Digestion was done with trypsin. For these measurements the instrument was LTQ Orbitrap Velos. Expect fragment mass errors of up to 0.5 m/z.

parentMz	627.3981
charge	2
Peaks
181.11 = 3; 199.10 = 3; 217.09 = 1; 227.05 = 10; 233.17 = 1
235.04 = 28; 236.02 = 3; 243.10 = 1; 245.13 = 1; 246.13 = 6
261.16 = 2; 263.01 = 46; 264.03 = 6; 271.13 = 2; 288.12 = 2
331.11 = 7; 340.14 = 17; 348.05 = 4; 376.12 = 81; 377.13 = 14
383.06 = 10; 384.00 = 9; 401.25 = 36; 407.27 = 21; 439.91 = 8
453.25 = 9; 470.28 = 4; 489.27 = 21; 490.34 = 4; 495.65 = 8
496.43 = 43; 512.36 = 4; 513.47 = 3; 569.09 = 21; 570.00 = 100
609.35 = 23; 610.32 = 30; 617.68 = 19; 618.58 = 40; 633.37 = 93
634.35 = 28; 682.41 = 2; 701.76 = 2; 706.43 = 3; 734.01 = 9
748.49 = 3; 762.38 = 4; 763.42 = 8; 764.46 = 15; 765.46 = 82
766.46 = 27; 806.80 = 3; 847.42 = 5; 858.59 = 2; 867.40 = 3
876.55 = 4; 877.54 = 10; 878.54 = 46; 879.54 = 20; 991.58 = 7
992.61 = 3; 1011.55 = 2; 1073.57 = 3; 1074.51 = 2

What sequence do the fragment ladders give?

A precursor at m/z 627.3981 with charge 2+ means a neutral mass of 1252.782 Da.

Stepping through the y ions from the C-terminus, beginning from water plus a proton (19.018):
y 181.11: +162.09 = a gap, not read here
y 407.27: +226.16 = a gap that fits E + P, or L/I + L/I (order open)
y 633.37: +226.10 = a gap that fits E + P, or L/I + L/I (order open)
y 765.46: +132.09 = a gap, not read here
y 878.54: +113.08 = L/I
y 991.58: +113.04 = L/I
MH+ exceeds the last y ion by 262.21, corresponding to a gap that fits D + F, or D + M(+15.99), or M + M, or V + Y (order open)

The b ladder begins at 1.007 (a proton) and is read from the N-terminus:
b2 263.01: +262.00 = a gap that fits D + F, or D + M(+15.99), or M + M, or V + Y (order open)
b3 376.12: +113.11 = L/I
b4 489.27: +113.15 = L/I
b 847.42: +358.15 = a gap, not read here
b 1073.57: +226.15 = a gap that fits E + P, or L/I + L/I (order open)
Whole peptide (MH+, less water) minus the last b ion: 162.21 = a gap, not read here

Combined: {262.00}LL{132.09}{226.10}{226.15}{162.09}. These steps give only the mass of each gap. L is written for L/I.

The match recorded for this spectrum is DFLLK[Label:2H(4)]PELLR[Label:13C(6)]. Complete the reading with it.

262.00: DF, 262.095 by calculation
132.09: K[Label:2H(4)], 132.120 by calculation
226.10: PE, 226.095 by calculation
226.15: LL, 226.168 by calculation
162.09: R[Label:13C(6)], 162.121 by calculation
The peptide's calculated mass is 1252.779 Da.

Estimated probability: 99%
What each peak is:
181.11,y1
235.04,a2
245.13,b2-H2O
263.01,b2
348.05,a3
376.12,b3
377.13,b3 13C
383.06,y6^2
407.27,y3
439.91,y7^2
489.27,b4
490.34,b4 13C
496.43,y8^2
570.00,y9^2
618.58,prec-H2O^2
633.37,y5
634.35,y5 13C
748.49,y6-NH3
765.46,y6
766.46,y6 13C
847.42,b7
878.54,y7
879.54,y7 13C
991.58,y8
992.61,y8 13C
1073.57,b9
1074.51,b9 13C